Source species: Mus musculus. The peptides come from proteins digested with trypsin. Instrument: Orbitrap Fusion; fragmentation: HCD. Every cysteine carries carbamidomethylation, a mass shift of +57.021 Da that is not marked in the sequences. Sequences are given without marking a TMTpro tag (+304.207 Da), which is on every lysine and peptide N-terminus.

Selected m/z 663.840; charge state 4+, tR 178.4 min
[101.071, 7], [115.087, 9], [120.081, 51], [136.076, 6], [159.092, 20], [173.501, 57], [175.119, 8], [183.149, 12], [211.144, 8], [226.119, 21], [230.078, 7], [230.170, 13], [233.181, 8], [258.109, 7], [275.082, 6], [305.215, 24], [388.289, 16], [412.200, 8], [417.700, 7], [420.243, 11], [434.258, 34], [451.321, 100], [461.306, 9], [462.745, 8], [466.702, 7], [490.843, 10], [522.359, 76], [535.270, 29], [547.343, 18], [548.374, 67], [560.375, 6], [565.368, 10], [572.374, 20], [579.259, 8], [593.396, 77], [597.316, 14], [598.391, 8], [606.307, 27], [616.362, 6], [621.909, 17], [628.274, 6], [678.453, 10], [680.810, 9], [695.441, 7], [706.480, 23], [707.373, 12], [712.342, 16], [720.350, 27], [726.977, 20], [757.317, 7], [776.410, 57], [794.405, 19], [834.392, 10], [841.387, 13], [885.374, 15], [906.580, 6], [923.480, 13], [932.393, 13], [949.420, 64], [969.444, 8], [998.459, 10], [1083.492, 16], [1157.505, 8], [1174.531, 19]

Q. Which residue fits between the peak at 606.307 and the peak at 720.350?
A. The two peaks differ by 114.043; this matches asparagine (N), residue mass 114.043.

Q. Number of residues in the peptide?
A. 18 amino acid residues.

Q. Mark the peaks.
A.
451.321 y1 +K
522.359 y2 +A
593.396 y3 +A
706.480 y4 +I
420.243 b1 +D
535.270 b2 +D
606.307 b3 +A
720.350 b4 +N
834.392 b5 +N
949.420 b6 +D
1174.531 b8 +PQ
932.393 b6-NH3
1157.505 b8-NH3
412.200 internal PQW
628.274 internal PQWSE
757.317 internal PQWSEE
101.071 immonium Q
159.092 immonium W
305.215 intact tag

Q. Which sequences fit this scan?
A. DDANNDPQWSEEQLIAAK, 0.99

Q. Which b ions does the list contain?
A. b1, b2, b3, b4, b5, b6 and b8.

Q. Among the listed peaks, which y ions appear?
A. y1, y2, y3 and y4.

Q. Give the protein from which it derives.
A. Bifunctional phosphoribosylaminoimidazole carboxylase/phosphoribosylaminoimidazole succinocarboxamide synthetase (Paics, Q9DCL9), residues 132 to 149.

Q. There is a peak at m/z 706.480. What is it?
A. What appears at m/z 706.480 is y4, namely the last 4 residues (IAAK), charge 1+.